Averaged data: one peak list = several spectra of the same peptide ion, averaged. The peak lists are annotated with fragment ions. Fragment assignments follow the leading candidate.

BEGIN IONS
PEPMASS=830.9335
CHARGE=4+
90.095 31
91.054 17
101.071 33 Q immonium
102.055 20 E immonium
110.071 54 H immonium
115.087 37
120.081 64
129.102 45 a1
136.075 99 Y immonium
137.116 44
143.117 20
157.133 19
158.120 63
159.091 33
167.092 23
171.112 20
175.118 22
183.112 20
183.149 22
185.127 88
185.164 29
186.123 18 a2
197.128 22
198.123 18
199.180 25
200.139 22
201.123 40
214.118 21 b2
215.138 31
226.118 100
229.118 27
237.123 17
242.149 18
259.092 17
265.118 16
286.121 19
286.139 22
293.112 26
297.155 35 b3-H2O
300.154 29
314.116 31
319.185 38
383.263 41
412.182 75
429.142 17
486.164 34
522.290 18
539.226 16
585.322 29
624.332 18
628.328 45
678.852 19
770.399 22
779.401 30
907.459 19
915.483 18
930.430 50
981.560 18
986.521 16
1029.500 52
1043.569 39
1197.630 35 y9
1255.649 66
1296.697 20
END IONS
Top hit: [Carbamidomethyl]-VGTYEELIPQADLVINLTPDK[Carbamidomethyl]QHSDVVR[Carbamidomethyl]
Match confidence: outside chance
Next best: [Carbamidomethyl]-VGTYEELIPQADLVINLTPDKQH[Carbamidomethyl]SDVVR[Carbamidomethyl] - outside chance; LSDPLATPPLASGPYRVTSWKM[Oxidation]GQNIVYSR - outside chance

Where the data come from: Sample origin: Escherichia coli. Precursors were fragmented using HCD.